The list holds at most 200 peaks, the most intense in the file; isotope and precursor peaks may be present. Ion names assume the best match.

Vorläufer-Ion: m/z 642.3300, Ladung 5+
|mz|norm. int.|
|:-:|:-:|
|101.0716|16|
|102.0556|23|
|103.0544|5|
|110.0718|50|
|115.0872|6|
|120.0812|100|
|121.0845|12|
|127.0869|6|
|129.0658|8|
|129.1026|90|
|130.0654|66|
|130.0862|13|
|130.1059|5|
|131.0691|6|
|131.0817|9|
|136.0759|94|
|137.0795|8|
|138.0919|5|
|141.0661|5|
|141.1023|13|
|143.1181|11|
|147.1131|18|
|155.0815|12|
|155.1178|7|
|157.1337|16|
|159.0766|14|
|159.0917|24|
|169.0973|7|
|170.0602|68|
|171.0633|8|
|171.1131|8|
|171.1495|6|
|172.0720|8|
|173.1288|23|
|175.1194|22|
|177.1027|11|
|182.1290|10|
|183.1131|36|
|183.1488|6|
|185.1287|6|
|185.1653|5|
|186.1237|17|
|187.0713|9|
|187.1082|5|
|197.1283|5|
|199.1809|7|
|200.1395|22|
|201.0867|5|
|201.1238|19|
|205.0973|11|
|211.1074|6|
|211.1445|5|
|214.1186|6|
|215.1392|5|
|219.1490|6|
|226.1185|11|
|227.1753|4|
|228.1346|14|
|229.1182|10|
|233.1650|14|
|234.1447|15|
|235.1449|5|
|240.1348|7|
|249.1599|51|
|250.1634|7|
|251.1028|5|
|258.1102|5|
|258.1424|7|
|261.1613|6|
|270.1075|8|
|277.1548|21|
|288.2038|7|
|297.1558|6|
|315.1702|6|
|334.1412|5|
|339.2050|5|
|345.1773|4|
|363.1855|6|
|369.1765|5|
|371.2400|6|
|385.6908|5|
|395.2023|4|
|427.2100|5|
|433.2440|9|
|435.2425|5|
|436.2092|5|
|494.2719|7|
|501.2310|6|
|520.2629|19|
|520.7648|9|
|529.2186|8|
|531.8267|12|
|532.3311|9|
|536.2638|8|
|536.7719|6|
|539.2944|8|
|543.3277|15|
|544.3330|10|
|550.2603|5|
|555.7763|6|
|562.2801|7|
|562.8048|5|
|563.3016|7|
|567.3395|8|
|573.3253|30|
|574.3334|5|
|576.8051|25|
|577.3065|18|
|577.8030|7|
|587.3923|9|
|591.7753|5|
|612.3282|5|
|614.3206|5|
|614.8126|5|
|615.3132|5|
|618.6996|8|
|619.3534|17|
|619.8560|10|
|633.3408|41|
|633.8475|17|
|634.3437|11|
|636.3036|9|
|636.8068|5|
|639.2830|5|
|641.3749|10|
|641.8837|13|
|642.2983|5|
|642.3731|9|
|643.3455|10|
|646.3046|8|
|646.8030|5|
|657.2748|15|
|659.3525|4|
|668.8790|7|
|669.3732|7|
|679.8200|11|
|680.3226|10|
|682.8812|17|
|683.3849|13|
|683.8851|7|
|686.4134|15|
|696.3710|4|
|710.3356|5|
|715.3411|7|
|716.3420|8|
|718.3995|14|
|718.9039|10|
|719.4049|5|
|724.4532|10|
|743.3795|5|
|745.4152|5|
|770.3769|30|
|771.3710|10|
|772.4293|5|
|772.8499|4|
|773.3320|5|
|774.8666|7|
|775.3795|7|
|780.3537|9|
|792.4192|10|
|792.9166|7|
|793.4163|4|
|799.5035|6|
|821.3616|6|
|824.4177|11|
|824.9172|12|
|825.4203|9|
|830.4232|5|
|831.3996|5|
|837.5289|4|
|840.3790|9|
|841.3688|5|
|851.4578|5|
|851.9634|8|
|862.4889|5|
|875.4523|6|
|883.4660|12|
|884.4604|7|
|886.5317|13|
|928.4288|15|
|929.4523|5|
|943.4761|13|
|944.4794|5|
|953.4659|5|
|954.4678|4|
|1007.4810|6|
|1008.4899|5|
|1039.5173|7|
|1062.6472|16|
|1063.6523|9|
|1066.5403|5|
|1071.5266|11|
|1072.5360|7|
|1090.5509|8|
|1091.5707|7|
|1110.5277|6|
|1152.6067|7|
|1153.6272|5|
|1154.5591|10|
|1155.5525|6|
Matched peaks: 129.1026 -> y1-H2O, 110.0718 -> imm. H, 633.3408 -> b12²⁺, 183.1131 -> b2-NH3, 770.3769 -> y7, 576.8051 -> b11²⁺, 102.0556 -> imm. E, 200.1395 -> b2, 520.2629 -> b10²⁺, 577.3065 -> b11²⁺ isotope, 147.1131 -> y1, 633.8475 -> b12²⁺ isotope, 682.8812 -> b13²⁺, 101.0716 -> imm. Q, 234.1447 -> y2, 718.3995 -> b14²⁺, 130.0862 -> y1-NH3, 683.3849 -> b13²⁺ isotope, 883.4660 -> y8, 634.3437 -> b12²⁺ 2nd isotope, 679.8200 -> y13²⁺, 1071.5266 -> y10, 718.9039 -> b14²⁺ isotope, 680.3226 -> y13²⁺ isotope, 182.1290 -> b2-H2O, 636.3036 -> y12²⁺, 433.2440 -> y4, 520.7648 -> b10²⁺ isotope, 851.9634 -> b17-NH3²⁺, 270.1075 -> internal PGD, 536.2638 -> y10²⁺, 775.3795 -> b23³⁺, 1152.6067 -> b11, 1039.5173 -> b10, 562.2801 -> y5, 683.8851 -> b13²⁺ 2nd isotope, 1072.5360 -> y10 isotope, 577.8030 -> b11²⁺ 2nd isotope, 501.2310 -> b5, 297.1558 -> b3-H2O, 821.3616 -> y16-NH3²⁺, 315.1702 -> b3, 130.1059 -> y1-H2O isotope, 369.1765 -> b4-NH3, 636.8068 -> y12²⁺ isotope, 385.6908 -> y7²⁺, 615.3132 -> y6-H2O, 851.4578 -> b17-H2O²⁺, 719.4049 -> b14²⁺ 2nd isotope, 591.7753 -> y11-H2O²⁺, 258.1102 -> internal AEG, 614.3206 -> b6, 345.1773 -> y3-NH3, 772.8499 -> y15²⁺
Candidate sequences:
1. AKDADLRPGDIIVAINGESAEGMLHAEAQSK selected as M+1: fairly high
Matched intensity: 32%
Bonds covered: 19 of 30
Species: Homo sapiens
Precursor neutral mass: 3206.614 Da (M+1 peak)

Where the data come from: Source species: Homo sapiens. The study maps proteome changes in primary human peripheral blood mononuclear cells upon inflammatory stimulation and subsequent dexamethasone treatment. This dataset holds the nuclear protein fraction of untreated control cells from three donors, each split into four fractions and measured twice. Conditions of this sample: material: peripheral blood mononuclear cells; treatment: untreated control; extract: nuclear proteins; method: Q Exactive LC-MS/MS. The proteins were cleaved with trypsin. Frag. method: HCD.